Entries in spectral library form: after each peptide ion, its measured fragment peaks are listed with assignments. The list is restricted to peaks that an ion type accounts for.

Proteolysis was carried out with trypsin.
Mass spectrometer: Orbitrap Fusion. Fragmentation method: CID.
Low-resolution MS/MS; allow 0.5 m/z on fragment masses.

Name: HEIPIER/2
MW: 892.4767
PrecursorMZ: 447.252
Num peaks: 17
175.1 9 y(1)
239.1 11 a(2)
249.1 22 b(2)-H2O
267.1 51 b(2)
362.2 36 b(3)-H2O
363.2 7 b(3)-H2O+i
380.2 29 b(3)
381.3 4 b(3)+i
438.5 24 prec-H2O^2
514.4 76 y(4)
515.4 21 y(4)+i
590.4 4 b(5)
627.4 100 y(5)
628.4 34 y(5)+i
719.4 7 b(6)
756.5 44 y(6)
757.5 15 y(6)+i
Posterior probability: 99%

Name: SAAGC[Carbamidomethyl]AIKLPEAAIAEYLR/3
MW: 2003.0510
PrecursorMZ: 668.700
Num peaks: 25
288.2 22 y(2)
451.3 13 y(3)
567.0 48 y(10)^2
580.4 47 y(4)
581.4 20 y(4)+i
585.5 17 b(12)^2
621.0 66 b(13)^2
631.2 14 b(7)
651.4 100 y(5)
652.4 37 y(5)+i
677.7 14 b(14)^2
687.6 15 y(12)^2
713.2 27 b(15)^2
759.3 28 b(8)
760.3 11 b(8)+i
764.5 41 y(6)
765.5 17 y(6)+i
779.7 13 y(14)^2
835.5 16 y(7)
836.5 9 y(7)+i
859.1 34 b(17)^2
872.5 24 b(9)
873.4 13 b(9)+i
888.3 17 y(16)^2
923.8 14 y(17)^2
Posterior probability: 99%

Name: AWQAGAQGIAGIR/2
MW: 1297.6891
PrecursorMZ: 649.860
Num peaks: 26
258.0 25 b(2)
345.3 48 y(3)
386.2 48 b(3)
416.3 100 y(4)
417.3 18 y(4)+i
457.2 49 b(4)
514.2 22 b(5)
521.5 87 y(11)^2
585.3 50 b(6)
586.4 95 y(6)
587.4 33 y(6)+i
641.1 82 prec-H2O^2
713.3 38 b(7)
714.5 78 y(7)
785.5 29 y(8)
842.5 97 y(9)
843.5 56 y(9)+i
865.5 15 b(9)-H2O
883.4 47 b(9)
884.5 18 b(9)+i
913.5 83 y(10)
914.6 49 y(10)+i
954.5 27 b(10)
955.5 16 b(10)+i
1041.5 19 y(11)
1124.6 23 b(12)
Posterior probability: 99%